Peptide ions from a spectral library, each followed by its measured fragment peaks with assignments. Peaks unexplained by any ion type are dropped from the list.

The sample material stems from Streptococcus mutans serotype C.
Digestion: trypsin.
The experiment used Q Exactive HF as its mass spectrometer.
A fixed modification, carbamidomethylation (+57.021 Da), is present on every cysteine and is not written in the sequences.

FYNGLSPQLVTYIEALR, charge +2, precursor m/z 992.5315
* 172.07 -> 6 (internal-NG);
* 175.12 -> 8 (y1);
* 201.12 -> 3 (internal-LS);
* 226.12 -> 9 (internal-PQ);
* 278.11 -> 3 (internal-YN);
* 283.14 -> 19 (a2);
* 285.16 -> 12 (internal-NGL);
* 311.14 -> 9 (b2);
* 335.14 -> 6 (internal-YNG);
* 339.20 -> 9 (internal-PQL);
* 359.24 -> 8 (y3);
* 372.19 -> 2 (internal-NGLS);
* 425.18 -> 2 (b3);
* 426.24 -> 2 (internal-LSPQ);
* 438.27 -> 2 (internal-PQLV);
* 482.20 -> 7 (b4);
* 488.28 -> 6 (y4);
* 601.37 -> 6 (y5);
* 664.31 -> 2 (b6-H2O);
* 764.43 -> 6 (y6);
* 865.48 -> 24 (y7);
* 964.54 -> 21 (y8);
* 1077.63 -> 13 (y9);
* 1205.67 -> 6 (y10);
* 1302.74 -> 100 (y11);
* 1372.74 -> 2 (y12-NH3);
* 1389.77 -> 62 (y12);
* 1502.85 -> 7 (y13);
* 1559.88 -> 10 (y14);
* 1673.91 -> 6 (y15)
Confidence: 0.99

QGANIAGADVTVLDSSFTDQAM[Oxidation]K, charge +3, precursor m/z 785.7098
* 173.13 -> 19 (internal-VT-CO);
* 183.11 -> 48 (internal-VT-H2O);
* 186.09 -> 15 (b2);
* 201.12 -> 83 (internal-VT);
* 229.12 -> 21 (internal-LD);
* 244.09 -> 14 (internal-DQ);
* 249.12 -> 50 (internal-FT);
* 277.12 -> 18 (y2-NH3);
* 294.15 -> 18 (y2);
* 354.14 -> 17 (b4-NH3);
* 467.22 -> 92 (b5-NH3);
* 484.25 -> 16 (b5);
* 538.26 -> 53 (b6-NH3);
* 555.29 -> 58 (b6);
* 608.27 -> 20 (y5);
* 645.32 -> 25 (y6-CH4SO);
* 666.32 -> 19 (b8-NH3);
* 683.35 -> 17 (b8);
* 709.32 -> 70 (y6);
* 798.37 -> 75 (b9);
* 856.38 -> 51 (y7);
* 879.42 -> 52 (b10-H2O);
* 880.41 -> 26 (b10-NH3);
* 943.42 -> 19 (y8);
* 966.45 -> 27 (y9-CH4SO);
* 980.49 -> 100 (b11-H2O);
* 981.47 -> 49 (b11-NH3);
* 1030.45 -> 28 (y9);
* 1081.47 -> 58 (y10-CH4SO);
* 1145.47 -> 71 (y10);
* 1194.56 -> 27 (y11-CH4SO);
* 1258.55 -> 53 (y11)
Confidence: 0.99

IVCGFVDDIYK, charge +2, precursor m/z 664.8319
* 120.08 -> 32 (imm(F));
* 129.10 -> 64 (y1-H2O);
* 130.09 -> 15 (y1-NH3);
* 133.04 -> 40 (imm(C(cam)));
* 136.08 -> 71 (imm(Y));
* 147.11 -> 22 (y1);
* 185.16 -> 100 (a2);
* 213.16 -> 27 (b2);
* 310.18 -> 23 (y2);
* 330.13 -> 4 (internal-VDD);
* 365.13 -> 34 (internal-CGF);
* 423.26 -> 5 (y3);
* 464.20 -> 6 (internal-VCGF);
* 538.29 -> 21 (y4);
* 653.32 -> 27 (y5);
* 752.38 -> 24 (y6);
* 899.45 -> 18 (y7);
* 956.48 -> 43 (y8);
* 1099.46 -> 4 (y9-NH3);
* 1116.50 -> 48 (y9)
Confidence: 0.99

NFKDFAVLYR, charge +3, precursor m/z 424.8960
* 88.04 -> 5 (imm(D));
* 120.08 -> 40 (imm(F));
* 136.08 -> 18 (imm(Y));
* 158.09 -> 9 (y1-NH3);
* 175.12 -> 44 (y1);
* 234.12 -> 12 (a2);
* 235.11 -> 2 (internal-DF-CO);
* 244.13 -> 4 (internal-KD);
* 249.16 -> 11 (internal-LY-CO);
* 262.12 -> 5 (b2);
* 263.10 -> 4 (internal-DF);
* 277.16 -> 4 (internal-LY);
* 321.15 -> 20 (y2-NH3);
* 334.14 -> 5 (internal-DFA);
* 338.18 -> 52 (y2);
* 372.20 -> 2 (b3-H2O);
* 373.19 -> 5 (b3-NH3);
* 391.20 -> 6 (internal-FKD);
* 434.24 -> 10 (y3-NH3);
* 451.27 -> 100 (y3);
* 462.24 -> 7 (internal-KDFA);
* 487.23 -> 2 (b4-H2O);
* 488.21 -> 14 (b4-NH3);
* 505.24 -> 7 (b4);
* 533.31 -> 2 (y4-NH3);
* 550.33 -> 51 (y4);
* 621.37 -> 8 (y5);
* 652.31 -> 11 (b5);
* 723.34 -> 14 (b6);
* 768.44 -> 5 (y6);
* 822.41 -> 2 (b7);
* 883.46 -> 8 (y7)
Confidence: 0.99